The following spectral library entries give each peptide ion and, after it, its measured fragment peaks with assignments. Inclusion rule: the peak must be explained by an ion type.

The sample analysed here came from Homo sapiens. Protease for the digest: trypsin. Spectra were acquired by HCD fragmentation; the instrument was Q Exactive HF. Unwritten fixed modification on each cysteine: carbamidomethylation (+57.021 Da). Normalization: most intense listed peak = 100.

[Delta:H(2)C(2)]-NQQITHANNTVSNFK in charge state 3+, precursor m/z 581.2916
120.080	100	immonium F
129.102	75	y1-H2O
130.086	42	y1-NH3
141.066	20	b1
147.112	77	y1
252.098	26	b2-NH3
269.124	33	b2
294.181	52	y2
408.223	20	y3
495.254	70	y4
566.278	18	y10++
594.323	29	y5
994.493	32	y9
ID confidence: high, 85%